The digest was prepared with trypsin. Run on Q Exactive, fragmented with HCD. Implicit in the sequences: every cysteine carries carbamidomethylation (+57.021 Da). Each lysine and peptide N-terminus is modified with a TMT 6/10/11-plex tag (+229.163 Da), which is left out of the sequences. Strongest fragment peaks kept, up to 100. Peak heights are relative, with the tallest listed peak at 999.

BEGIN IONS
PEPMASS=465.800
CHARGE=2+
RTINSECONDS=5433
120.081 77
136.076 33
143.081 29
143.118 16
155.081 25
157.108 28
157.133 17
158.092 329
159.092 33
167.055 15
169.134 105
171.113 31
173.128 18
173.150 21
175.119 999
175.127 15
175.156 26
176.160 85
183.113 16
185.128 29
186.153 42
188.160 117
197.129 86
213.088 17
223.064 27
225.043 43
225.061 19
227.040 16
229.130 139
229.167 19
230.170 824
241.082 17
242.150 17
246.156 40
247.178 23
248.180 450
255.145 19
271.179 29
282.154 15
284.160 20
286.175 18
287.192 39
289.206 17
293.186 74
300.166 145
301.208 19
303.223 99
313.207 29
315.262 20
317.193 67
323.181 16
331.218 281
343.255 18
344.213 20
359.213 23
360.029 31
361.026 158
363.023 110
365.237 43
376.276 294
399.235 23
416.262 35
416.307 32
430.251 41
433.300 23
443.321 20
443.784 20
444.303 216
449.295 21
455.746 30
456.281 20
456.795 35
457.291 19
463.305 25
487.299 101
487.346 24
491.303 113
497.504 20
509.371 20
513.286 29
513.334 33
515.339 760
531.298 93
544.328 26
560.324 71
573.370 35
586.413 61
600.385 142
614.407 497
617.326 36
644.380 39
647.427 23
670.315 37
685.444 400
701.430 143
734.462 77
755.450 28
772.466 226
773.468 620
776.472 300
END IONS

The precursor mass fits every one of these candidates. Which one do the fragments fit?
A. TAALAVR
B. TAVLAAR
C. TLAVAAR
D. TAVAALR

Candidate C. The number of matched b and y ions is 3 for A, 7 for B, 11 for C and 3 for D.

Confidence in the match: 99%
Explained peaks:
ion	m/z
internal AA	143.081
internal AV-CO	143.118
y1-H2O	157.108
internal LA-CO	157.133
y1-NH3	158.092
internal AV	171.113
y1	175.119
internal LA	185.128
y2-NH3	229.130
whole tag	230.170
internal AVA	242.150
y2	246.156
y3-NH3	300.166
a1	303.223
y3	317.193
b1	331.218
y4-NH3	399.235
y4	416.262
a2	416.307
b2	444.303
precursor-H2O^2	456.795
precursor-NH3^2	457.291
y5	487.299
a3	487.346
b3	515.339
a4	586.413
y6	600.385
b4	614.407
b5	685.444